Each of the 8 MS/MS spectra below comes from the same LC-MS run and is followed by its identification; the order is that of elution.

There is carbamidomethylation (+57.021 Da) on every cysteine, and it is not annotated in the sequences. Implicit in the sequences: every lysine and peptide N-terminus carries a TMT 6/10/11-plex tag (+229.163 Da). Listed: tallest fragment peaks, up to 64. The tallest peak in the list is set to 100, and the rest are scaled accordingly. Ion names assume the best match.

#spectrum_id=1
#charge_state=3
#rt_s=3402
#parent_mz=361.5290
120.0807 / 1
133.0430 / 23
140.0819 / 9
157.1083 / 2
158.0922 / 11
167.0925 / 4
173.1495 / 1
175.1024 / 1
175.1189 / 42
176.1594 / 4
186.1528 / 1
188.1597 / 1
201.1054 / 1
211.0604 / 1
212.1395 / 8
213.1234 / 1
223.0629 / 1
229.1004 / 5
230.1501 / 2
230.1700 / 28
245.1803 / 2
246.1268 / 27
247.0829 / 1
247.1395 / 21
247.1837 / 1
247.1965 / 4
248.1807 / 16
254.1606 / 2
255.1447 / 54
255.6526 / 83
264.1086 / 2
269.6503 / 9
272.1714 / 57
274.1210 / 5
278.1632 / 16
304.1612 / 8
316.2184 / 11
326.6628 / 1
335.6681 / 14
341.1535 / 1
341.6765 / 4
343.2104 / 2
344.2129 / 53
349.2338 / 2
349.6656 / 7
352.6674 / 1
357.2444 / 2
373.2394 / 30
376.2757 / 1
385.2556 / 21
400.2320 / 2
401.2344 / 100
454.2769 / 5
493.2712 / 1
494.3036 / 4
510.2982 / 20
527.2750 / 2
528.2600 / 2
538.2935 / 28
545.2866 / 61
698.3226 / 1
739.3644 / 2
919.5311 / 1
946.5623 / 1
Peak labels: 175.1189 -> y1 +R; 272.1714 -> y2 +P; 385.2556 -> y3 +I; 545.2866 -> y4 +C; 341.6765 -> y5^2+ +H; 739.3644 -> y6 +G; 344.2129 -> b1 +N; 401.2344 -> b2 +G; 538.2935 -> b3 +H; 269.6503 -> b3^2+; 698.3226 -> b4 +C; 349.6656 -> b4^2+; 157.1083 -> y1-H2O; 158.0922 -> y1-NH3; 254.1606 -> y2-H2O; 255.1447 -> y2-NH3; 527.2750 -> y4-H2O; 528.2600 -> y4-NH3; 341.1535 -> b4-NH3^2+; 316.2184 -> a1; 373.2394 -> a2; 510.2982 -> a3; 246.1268 -> int(CI-CO); 274.1210 -> int(CI); 133.0430 -> Imm-C(cam); 230.1700 -> whole tag
Match: NGHCIPR [very strong]

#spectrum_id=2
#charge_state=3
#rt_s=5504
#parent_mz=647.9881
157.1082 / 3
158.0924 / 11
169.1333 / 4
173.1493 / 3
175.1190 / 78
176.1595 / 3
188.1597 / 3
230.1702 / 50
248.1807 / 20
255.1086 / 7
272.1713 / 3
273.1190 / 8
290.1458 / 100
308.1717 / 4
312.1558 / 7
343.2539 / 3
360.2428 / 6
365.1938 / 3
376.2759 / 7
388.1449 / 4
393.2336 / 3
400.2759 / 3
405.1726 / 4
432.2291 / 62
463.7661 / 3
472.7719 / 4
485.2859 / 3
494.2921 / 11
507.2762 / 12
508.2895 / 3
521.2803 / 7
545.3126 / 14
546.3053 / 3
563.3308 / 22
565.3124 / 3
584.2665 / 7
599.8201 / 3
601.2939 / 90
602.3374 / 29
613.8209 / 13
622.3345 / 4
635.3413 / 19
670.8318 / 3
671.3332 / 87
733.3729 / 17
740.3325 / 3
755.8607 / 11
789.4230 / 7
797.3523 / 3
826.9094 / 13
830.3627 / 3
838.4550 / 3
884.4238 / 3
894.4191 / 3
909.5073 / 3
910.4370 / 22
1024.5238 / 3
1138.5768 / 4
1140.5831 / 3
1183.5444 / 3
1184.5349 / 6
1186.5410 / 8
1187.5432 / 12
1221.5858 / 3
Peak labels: 175.1190 -> y1 +R; 290.1458 -> y2 +D; 405.1726 -> y3 +D; 601.2939 -> y5 +PV; 830.3627 -> y7 +ND; 755.8607 -> y14^2+; 432.2291 -> b2 +SD; 545.3126 -> b3 +I; 602.3374 -> b4 +G; 463.7661 -> b7^2+ +PAR; 521.2803 -> b8^2+ +D; 613.8209 -> b10^2+ +AN; 671.3332 -> b11^2+ +D; 826.9094 -> b14^2+ +PVD; 884.4238 -> b15^2+ +D; 157.1082 -> y1-H2O; 158.0924 -> y1-NH3; 273.1190 -> y2-NH3; 388.1449 -> y3-NH3; 584.2665 -> y5-NH3; 909.5073 -> b7-NH3; 1024.5238 -> b8-NH3; 312.1558 -> int(DPV); 230.1702 -> whole tag
Match: SDIGPARDANDPVDDR [very strong]

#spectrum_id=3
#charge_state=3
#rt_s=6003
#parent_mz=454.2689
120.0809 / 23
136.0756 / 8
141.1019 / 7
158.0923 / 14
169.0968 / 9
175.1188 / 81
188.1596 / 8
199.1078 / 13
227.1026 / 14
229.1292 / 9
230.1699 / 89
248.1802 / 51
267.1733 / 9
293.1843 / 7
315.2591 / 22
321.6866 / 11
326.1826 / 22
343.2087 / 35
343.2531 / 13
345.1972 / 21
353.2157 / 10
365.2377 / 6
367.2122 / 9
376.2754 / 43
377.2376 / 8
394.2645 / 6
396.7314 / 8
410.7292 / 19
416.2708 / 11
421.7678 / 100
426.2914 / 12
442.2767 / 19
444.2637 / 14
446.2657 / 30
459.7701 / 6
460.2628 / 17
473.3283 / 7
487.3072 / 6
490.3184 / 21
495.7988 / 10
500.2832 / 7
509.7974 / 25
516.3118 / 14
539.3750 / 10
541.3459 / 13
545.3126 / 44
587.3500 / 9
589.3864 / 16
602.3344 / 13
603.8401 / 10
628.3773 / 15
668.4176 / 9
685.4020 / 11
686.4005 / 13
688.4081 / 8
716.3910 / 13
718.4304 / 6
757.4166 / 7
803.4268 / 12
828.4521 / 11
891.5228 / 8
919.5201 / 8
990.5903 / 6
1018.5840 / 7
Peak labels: 175.1188 -> y1 +R; 343.2087 -> y3 +PA; 442.2767 -> y4 +V; 541.3459 -> y5 +V; 628.3773 -> y6 +S; 757.4166 -> y7 +E; 828.4521 -> y8 +A; 377.2376 -> b1 +F; 267.1733 -> b2^2+ +R; 367.2122 -> b4^2+ +AE; 410.7292 -> b5^2+ +S; 919.5201 -> b6 +V; 460.2628 -> b6^2+; 1018.5840 -> b7 +V; 509.7974 -> b7^2+; 158.0923 -> y1-NH3; 229.1292 -> y2-NH3; 326.1826 -> y3-NH3; 516.3118 -> b2-NH3; 587.3500 -> b3-NH3; 716.3910 -> b4-NH3; 803.4268 -> b5-NH3; 891.5228 -> a6; 990.5903 -> a7; 120.0809 -> Imm-F; 230.1699 -> whole tag
Match: FRAESVVPAR [very strong]

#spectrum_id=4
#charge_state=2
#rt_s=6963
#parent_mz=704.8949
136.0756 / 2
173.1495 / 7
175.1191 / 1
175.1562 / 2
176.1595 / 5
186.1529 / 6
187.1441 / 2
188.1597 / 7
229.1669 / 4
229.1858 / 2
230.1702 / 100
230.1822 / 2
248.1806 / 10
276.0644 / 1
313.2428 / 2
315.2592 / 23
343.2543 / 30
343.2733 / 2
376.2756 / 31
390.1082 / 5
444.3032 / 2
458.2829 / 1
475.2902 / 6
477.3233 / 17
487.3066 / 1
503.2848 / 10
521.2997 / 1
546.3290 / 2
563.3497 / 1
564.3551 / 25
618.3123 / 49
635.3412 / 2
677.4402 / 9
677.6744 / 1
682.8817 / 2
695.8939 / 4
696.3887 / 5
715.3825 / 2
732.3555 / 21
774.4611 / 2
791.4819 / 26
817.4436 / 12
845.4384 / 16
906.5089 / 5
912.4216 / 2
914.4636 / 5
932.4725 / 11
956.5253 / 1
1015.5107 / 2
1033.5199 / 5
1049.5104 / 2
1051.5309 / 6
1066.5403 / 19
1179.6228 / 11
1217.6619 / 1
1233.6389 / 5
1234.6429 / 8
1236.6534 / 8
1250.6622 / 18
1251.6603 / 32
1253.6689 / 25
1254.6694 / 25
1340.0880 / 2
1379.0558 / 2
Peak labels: 376.2756 -> y1 +K; 477.3233 -> y2 +T; 564.3551 -> y3 +S; 677.4402 -> y4 +L; 791.4819 -> y5 +N; 906.5089 -> y6 +D; 1066.5403 -> y7 +C; 343.2543 -> b1 +L; 503.2848 -> b2 +C; 618.3123 -> b3 +D; 732.3555 -> b4 +N; 845.4384 -> b5 +L; 932.4725 -> b6 +S; 1033.5199 -> b7 +T; 774.4611 -> y5-NH3; 1049.5104 -> y7-NH3; 914.4636 -> b6-H2O; 1015.5107 -> b7-H2O; 315.2592 -> a1; 475.2902 -> a2; 817.4436 -> a5; 695.8939 -> prec-H2O^2+; 696.3887 -> prec-NH3^2+; 276.0644 -> int(CD); 390.1082 -> int(CDN); 230.1702 -> whole tag
Match: LCDNLSTK [very strong]

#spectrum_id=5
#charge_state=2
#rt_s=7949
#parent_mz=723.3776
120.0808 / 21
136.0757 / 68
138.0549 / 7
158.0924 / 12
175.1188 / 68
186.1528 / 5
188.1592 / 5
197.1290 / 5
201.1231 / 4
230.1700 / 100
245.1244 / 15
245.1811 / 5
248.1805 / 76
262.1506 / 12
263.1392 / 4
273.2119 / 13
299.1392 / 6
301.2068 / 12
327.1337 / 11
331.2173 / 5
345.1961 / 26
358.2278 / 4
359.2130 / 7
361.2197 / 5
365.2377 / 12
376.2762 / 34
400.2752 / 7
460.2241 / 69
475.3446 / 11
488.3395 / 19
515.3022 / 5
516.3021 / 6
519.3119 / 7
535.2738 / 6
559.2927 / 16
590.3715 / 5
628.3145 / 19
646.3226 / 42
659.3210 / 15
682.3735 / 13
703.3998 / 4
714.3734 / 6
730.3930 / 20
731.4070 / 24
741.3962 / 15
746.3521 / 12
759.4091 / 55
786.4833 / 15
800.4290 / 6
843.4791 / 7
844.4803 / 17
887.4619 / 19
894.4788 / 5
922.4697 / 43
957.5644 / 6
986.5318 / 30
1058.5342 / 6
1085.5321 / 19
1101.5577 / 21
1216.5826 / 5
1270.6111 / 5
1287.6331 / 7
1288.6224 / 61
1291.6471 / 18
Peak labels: 175.1188 -> y1 +R; 262.1506 -> y2 +S; 361.2197 -> y3 +V; 800.4290 -> y6 +IYY; 887.4619 -> y7 +S; 986.5318 -> y8 +V; 1101.5577 -> y9 +D; 345.1961 -> b1 +D; 460.2241 -> b2 +D; 559.2927 -> b3 +V; 646.3226 -> b4 +S; 759.4091 -> b5 +I; 922.4697 -> b6 +Y; 1085.5321 -> b7 +Y; 158.0924 -> y1-NH3; 245.1244 -> y2-NH3; 628.3145 -> b4-H2O; 741.3962 -> b5-H2O; 894.4788 -> a6; 714.3734 -> prec-H2O^2+; 201.1231 -> int(SI); 263.1392 -> int(YV); 299.1392 -> int(YY-CO); 327.1337 -> int(YY); 136.0757 -> Imm-Y; 230.1700 -> whole tag
Match: DDVSIYYVSR [very strong]

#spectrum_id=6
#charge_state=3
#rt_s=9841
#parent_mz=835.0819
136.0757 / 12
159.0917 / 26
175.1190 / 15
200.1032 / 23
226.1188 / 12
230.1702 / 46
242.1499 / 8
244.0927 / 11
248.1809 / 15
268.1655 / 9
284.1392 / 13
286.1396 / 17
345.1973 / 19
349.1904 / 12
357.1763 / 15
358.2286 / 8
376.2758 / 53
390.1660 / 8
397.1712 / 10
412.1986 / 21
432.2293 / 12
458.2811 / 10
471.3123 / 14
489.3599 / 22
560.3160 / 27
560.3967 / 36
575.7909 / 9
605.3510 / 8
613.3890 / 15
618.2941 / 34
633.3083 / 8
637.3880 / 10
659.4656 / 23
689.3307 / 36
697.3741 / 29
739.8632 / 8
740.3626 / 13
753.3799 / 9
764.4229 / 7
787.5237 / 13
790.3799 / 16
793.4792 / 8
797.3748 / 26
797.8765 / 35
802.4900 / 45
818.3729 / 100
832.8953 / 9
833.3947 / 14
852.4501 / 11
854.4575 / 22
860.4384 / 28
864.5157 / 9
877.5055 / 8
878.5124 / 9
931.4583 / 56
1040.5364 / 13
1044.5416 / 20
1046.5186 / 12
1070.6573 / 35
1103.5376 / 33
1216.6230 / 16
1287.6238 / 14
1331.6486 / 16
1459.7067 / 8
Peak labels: 175.1190 -> y1 +R; 560.3160 -> y5; 697.3741 -> y6 +H; 349.1904 -> y6^2+; 860.4384 -> y7 +Y; 1046.5186 -> y8 +W; 1103.5376 -> y9 +G; 1216.6230 -> y10 +L; 1331.6486 -> y11 +D; 1459.7067 -> y12 +Q; 432.2293 -> b2 +SD; 618.2941 -> b4 +GE; 689.3307 -> b5 +A; 818.3729 -> b6 +E; 931.4583 -> b7 +L; 1044.5416 -> b8 +L; 1287.6238 -> b10 +QD; 790.3799 -> a6; 242.1499 -> int(LQ); 244.0927 -> int(QD); 286.1396 -> int(DLG); 357.1763 -> int(LQD); 136.0757 -> Imm-Y; 159.0917 -> Imm-W; 230.1702 -> whole tag
Match: SDGEAELLQDLGWYHGNLTR [very strong]

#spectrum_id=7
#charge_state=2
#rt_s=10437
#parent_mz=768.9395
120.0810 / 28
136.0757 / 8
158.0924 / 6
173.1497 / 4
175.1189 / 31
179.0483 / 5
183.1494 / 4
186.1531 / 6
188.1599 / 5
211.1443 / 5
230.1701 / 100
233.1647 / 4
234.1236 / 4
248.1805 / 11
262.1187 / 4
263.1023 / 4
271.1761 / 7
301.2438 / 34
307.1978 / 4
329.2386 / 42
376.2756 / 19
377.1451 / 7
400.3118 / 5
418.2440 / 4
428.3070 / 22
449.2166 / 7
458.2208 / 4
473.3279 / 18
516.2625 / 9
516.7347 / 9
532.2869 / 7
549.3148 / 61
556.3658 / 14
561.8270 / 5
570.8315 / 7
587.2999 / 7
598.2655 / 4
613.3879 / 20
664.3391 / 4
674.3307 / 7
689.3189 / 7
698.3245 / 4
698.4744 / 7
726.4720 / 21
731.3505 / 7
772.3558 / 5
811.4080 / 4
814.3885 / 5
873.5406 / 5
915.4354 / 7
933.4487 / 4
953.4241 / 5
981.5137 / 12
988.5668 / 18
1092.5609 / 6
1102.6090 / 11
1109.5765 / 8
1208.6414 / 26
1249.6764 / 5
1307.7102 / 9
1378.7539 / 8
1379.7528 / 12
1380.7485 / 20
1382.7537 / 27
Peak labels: 175.1189 -> y1 +R; 549.3148 -> y4 +NFL; 664.3391 -> y5 +D; 811.4080 -> y6 +F; 981.5137 -> y8 +GL; 1109.5765 -> y9 +Q; 1208.6414 -> y10 +V; 329.2386 -> b1 +V; 428.3070 -> b2 +V; 556.3658 -> b3 +Q; 613.3879 -> b4 +G; 726.4720 -> b5 +L; 873.5406 -> b6 +F; 988.5668 -> b7 +D; 1102.6090 -> b8 +N; 1249.6764 -> b9 +F; 158.0924 -> y1-NH3; 271.1761 -> y2-NH3; 418.2440 -> y3-NH3; 532.2869 -> y4-NH3; 301.2438 -> a1; 400.3118 -> a2; 698.4744 -> a5; 234.1236 -> int(NF-CO); 262.1187 -> int(NF); 263.1023 -> int(FD); 377.1451 -> int(FDN); 120.0810 -> Imm-F; 230.1701 -> whole tag
Match: VVQGLFDNFLR [very strong]

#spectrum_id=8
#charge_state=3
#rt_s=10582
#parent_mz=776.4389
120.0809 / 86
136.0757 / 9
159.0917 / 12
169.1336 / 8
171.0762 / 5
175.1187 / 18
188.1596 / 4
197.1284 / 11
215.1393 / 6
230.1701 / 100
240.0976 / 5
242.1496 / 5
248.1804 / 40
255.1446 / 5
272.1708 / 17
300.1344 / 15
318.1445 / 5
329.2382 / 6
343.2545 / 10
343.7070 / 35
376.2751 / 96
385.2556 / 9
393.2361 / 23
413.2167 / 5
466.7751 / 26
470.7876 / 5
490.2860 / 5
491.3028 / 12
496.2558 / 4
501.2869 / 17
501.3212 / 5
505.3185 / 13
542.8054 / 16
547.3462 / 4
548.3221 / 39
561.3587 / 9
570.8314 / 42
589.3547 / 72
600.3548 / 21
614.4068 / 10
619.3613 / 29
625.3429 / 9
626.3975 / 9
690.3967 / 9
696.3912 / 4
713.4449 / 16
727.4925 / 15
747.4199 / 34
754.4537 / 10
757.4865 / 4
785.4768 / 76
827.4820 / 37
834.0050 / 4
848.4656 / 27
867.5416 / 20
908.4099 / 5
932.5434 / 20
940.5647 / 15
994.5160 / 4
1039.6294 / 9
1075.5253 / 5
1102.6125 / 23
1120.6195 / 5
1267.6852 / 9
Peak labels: 376.2751 -> y1 +K; 491.3028 -> y2 +D; 548.3221 -> y3 +G; 619.3613 -> y4 +A; 690.3967 -> y5 +A; 747.4199 -> y6 +G; 848.4656 -> y7 +T; 393.2361 -> b1 +Y; 490.2860 -> b2 +P; 589.3547 -> b3 +V; 785.4768 -> b5 +PV; 932.5434 -> b6 +F; 1120.6195 -> b8 +ST; 1267.6852 -> b9 +F; 1102.6125 -> b8-H2O; 561.3587 -> a3; 169.1336 -> int(PV-CO); 197.1284 -> int(PV); 215.1393 -> int(LT); 120.0809 -> Imm-F; 136.0757 -> Imm-Y; 230.1701 -> whole tag
Match: YPVPVFSTFVLTGAAGDK [very strong]

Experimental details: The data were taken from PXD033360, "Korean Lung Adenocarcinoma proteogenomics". The sample derives from Homo sapiens. Conditions of this sample: material: lung tissue; clinical group: never-smoker lung adenocarcinoma without EGFR or ALK alteration; extract: tryptic peptides, high-pH reversed-phase fraction, global proteome; fraction: 2. Protease used: trypsin. The instrument in this experiment was Q Exactive; ions were fragmented by HCD.